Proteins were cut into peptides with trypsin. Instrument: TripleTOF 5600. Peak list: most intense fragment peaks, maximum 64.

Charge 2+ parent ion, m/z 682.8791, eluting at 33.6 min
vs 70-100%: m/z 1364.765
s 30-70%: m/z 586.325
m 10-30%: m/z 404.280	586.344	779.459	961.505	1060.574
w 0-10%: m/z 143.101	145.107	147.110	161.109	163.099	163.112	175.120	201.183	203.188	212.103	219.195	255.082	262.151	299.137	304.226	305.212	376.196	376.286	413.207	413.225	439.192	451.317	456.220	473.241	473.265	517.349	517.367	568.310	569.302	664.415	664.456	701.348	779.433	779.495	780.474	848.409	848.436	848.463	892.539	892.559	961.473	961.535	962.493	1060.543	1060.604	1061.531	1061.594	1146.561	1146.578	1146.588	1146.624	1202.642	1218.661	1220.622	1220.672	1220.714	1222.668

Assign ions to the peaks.
175.120	y1
262.151	y2
376.196	y3
473.241	y4
586.325	y5
701.348	y6
848.436	y7
961.505	y8
404.280	b1
517.367	b2
779.459	b4
892.539	b5
456.220	y4-NH3
568.310	y5-H2O
569.302	y5-NH3
376.286	a1
299.137	internal-PNS
305.212	whole tag

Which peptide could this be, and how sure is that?
  [iTRAQ8plex]-VLFDIPNSR [near certain, 99%]

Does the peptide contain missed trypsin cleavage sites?
No site was missed.

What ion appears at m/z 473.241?
At m/z 473.241 the ion is y4, which denotes the last 4 residues (PNSR), charge 1+.

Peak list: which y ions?
y1, y2, y3, y4, y5, y6, y7 and y8.